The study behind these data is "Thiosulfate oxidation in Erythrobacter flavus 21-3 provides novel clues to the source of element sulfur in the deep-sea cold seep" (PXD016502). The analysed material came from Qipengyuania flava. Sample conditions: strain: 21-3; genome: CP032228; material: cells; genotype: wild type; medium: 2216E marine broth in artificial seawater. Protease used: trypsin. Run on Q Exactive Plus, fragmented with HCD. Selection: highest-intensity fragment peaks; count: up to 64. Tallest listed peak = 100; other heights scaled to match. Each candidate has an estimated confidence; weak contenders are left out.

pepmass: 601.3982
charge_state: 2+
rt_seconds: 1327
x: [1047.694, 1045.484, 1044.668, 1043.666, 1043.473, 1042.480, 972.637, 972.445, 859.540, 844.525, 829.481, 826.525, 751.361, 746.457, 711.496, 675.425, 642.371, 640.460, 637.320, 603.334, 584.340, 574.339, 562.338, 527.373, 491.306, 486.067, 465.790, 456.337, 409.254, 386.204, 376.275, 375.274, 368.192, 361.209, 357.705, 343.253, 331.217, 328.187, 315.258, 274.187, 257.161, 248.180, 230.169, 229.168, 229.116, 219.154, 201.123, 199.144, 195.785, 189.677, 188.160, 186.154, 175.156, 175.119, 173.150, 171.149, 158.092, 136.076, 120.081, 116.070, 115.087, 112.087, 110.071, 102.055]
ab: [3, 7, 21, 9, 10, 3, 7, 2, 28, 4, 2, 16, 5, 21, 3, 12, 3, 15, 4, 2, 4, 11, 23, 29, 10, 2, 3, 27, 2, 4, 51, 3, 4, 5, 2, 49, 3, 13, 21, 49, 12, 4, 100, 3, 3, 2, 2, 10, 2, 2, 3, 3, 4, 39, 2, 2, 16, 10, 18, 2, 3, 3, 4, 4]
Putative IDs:
1. [+229.1629]-IIAIADK[+229.1629] (secure)
Precursor mass error: -2.4 ppm
Explained intensity: 54%
Order taken from the database: none
Identified fragments:
230.169	tag ion
315.258	a1
343.253	b1
376.275	y1
456.337	b2
491.306	y2
527.373	b3
562.338	y3
640.460	b4
675.425	y4
711.496	b5
746.457	y5
826.525	b6
859.540	y6